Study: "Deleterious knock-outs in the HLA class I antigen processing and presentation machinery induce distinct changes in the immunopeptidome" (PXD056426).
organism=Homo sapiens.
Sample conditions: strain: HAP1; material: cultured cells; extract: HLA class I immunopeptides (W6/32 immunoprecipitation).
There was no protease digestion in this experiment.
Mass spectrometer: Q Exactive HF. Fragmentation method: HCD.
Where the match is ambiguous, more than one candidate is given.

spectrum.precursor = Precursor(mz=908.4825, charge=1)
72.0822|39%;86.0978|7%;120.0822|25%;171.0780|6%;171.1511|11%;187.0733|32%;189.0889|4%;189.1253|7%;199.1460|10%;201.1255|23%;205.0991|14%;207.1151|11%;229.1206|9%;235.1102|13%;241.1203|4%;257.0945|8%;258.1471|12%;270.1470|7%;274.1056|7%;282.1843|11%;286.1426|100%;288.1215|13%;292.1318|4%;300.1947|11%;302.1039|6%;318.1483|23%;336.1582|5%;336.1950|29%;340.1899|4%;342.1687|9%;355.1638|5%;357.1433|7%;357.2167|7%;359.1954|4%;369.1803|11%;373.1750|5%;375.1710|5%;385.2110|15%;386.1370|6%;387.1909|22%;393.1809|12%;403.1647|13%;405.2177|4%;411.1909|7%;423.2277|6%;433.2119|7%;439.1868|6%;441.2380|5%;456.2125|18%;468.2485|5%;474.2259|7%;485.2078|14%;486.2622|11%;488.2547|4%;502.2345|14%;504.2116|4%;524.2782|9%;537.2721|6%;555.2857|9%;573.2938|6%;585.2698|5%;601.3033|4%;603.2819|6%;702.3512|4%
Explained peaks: 189.1253 y2 +GL | 336.1950 y3 +F | 423.2277 y4 +S | 524.2782 y5 +T | 187.0733 b2 +GE | 286.1426 b3 +V | 385.2110 b4 +V | 486.2622 b5 +T | 573.2938 b6 +S | 405.2177 y4-H2O | 468.2485 b5-H2O | 555.2857 b6-H2O | 702.3512 b7-H2O | 258.1471 a3 | 357.2167 a4 | 171.0780 int(TS-H2O) | 171.1511 int(VV-CO) | 189.0889 int(TS) | 199.1460 int(VV) | 201.1255 int(VT) | 205.0991 int(FG) | 207.1151 int(SF-CO) | 229.1206 int(EV) | 235.1102 int(SF) | 282.1843 int(VVT-H2O) | 292.1318 int(SFG) | 300.1947 int(VVT) | 318.1483 int(TSF-H2O) | 336.1582 int(TSF) | 393.1809 int(TSFG) | 72.0822 imm(V) | 86.0978 imm(L/I) | 120.0822 imm(F)
Assignment: GEVVTSFGL (confidence 95%)
Modified residues: none
Monoisotopic mass: 907.4651 Da
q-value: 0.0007
Source protein: DNA polymerase alpha subunit B (POLA2, Q14181)
Position in protein: 168-176
Species: Homo sapiens
Measured neutral mass: 907.475 Da